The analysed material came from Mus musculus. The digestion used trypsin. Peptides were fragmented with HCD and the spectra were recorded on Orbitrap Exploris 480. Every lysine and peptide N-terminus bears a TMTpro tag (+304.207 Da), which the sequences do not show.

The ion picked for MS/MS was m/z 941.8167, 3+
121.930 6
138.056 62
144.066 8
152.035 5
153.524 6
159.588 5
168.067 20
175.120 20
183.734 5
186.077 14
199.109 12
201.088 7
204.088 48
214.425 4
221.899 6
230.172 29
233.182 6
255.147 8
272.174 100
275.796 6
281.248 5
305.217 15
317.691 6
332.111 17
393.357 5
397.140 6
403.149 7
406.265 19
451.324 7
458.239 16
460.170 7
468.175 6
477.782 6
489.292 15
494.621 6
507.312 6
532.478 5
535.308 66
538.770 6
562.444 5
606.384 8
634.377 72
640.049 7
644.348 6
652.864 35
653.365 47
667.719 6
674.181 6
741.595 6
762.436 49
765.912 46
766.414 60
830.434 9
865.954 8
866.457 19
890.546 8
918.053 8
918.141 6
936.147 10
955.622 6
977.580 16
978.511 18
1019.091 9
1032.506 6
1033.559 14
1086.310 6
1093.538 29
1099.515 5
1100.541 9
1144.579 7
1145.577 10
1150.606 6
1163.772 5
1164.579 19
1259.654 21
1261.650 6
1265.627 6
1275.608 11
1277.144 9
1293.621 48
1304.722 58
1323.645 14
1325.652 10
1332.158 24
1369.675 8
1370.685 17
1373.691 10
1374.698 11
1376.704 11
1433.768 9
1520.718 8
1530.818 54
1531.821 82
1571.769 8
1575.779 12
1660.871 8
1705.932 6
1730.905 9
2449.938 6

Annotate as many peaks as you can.
  175.120 y1 +R
  272.174 y2 +P
  458.239 y4 +GE
  890.546 y5 +K
  977.580 y6 +S
  489.292 y6++
  1304.722 y9 +PTE
  652.864 y9++
  1433.768 y10 +E
  1530.818 y11 +P
  765.912 y11++
  830.434 y12++ +E
  1730.905 y13 +A
  865.954 y13++
  406.265 b1 +T
  535.308 b2 +E
  634.377 b3 +V
  762.436 b4 +Q
  978.511 b6 +TD
  1093.538 b7 +D
  1164.579 b8 +A
  1293.621 b9 +E
  255.147 y2-NH3
  644.348 y9-NH3++
  1275.608 b9-H2O
  507.312 a2
  606.384 a3
  1265.627 a9
  936.147 parent-NH3+++
  199.109 PT internal
  201.088 AE internal
  332.111 TDD internal
  403.149 TDDA internal
  460.170 QTDD internal
  305.217 cleaved tag
  653.365 y9++ isotope
  766.414 y11++ isotope
  1531.821 y11 isotope

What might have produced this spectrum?
TEVQTDDAEPEPTESKGEPR [very strong]

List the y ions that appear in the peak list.
y1, y2, y4, y5, y6, y9, y10, y11, y12 and y13.